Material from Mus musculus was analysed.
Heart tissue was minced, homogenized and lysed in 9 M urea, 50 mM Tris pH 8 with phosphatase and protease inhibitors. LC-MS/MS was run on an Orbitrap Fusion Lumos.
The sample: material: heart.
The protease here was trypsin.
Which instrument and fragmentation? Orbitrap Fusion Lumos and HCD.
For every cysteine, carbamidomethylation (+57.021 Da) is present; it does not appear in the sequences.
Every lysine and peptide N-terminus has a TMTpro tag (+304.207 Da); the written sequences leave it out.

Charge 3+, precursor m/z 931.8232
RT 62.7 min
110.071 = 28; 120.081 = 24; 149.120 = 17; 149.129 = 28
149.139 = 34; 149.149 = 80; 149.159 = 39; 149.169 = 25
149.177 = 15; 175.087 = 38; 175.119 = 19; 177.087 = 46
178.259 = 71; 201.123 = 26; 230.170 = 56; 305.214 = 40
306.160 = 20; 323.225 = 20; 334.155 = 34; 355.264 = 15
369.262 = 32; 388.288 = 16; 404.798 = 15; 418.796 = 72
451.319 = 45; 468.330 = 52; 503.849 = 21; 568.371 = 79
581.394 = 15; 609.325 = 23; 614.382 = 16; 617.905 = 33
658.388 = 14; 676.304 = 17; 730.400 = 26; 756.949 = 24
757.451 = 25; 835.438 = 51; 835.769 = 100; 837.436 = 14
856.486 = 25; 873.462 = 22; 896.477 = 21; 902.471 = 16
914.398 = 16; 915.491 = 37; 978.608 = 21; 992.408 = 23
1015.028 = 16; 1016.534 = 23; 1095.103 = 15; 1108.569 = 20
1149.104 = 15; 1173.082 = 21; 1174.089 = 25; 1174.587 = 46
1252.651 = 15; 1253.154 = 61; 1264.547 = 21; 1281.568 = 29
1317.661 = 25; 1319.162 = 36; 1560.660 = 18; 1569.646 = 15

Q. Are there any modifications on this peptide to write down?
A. No reportable modification.

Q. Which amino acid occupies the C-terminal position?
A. A = alanine.

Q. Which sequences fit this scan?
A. KVVAEVYDQERFDNSDLSA 99%

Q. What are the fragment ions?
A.
| m/z | ion |
|---|---|
| 120.081 | immonium F |
| 177.087 | y2 |
| 305.214 | cleaved tag |
| 369.262 | b1 2+ |
| 418.796 | b2 2+ |
| 468.330 | b3 2+ |
| 503.849 | b4 2+ |
| 568.371 | b5 2+ |
| 617.905 | b6 2+ |
| 756.949 | b8 2+ |
| 757.451 | b8 2+ iso1 |
| 1252.651 | b16 2+ |
| 1264.547 | y11-NH3 |
| 1281.568 | y11 |

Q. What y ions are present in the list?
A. y2 and y11.